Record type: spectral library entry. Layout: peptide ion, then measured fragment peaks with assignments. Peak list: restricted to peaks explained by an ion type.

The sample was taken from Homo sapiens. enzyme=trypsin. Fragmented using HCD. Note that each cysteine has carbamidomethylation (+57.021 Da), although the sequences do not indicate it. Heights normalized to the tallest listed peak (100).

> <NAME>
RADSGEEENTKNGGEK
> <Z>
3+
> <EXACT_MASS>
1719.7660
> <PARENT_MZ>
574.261
#	m/e	rel_int	label
1	102.055	73	imm(E)
2	129.102	83	y1-H2O
3	130.086	47	y1-NH3
4	147.113	43	y1
5	187.071	5	internal AD
6	244.091	5	internal EN
7	333.178	4	y3
8	343.172	34	b3
9	390.198	26	y4
10	424.218	7	y8²⁺
11	430.206	10	b4
12	470.198	6	b5-NH3
13	479.732	5	y9-H2O²⁺
14	480.228	6	y9-NH3²⁺
15	486.231	5	y5-H2O
16	487.226	52	b5
17	488.737	15	y9²⁺
18	504.240	63	y5
19	544.753	6	y10-NH3²⁺
20	553.257	8	y10²⁺
21	568.588	29	precursor-NH3³⁺
22	588.272	16	a6
23	616.267	98	b6
24	632.342	36	y6
25	689.810	5	y13²⁺
26	717.316	9	a7
27	727.307	6	b7-H2O
28	733.384	43	y7
29	745.311	100	b7
30	779.332	5	b15-NH3²⁺
31	829.424	6	y8-H2O
32	830.397	19	y8-NH3
33	846.358	9	a8
34	847.425	28	y8
35	874.351	45	b8
36	971.358	6	b9-NH3
37	988.396	24	b9
38	1089.443	19	b10
Estimated probability: 99%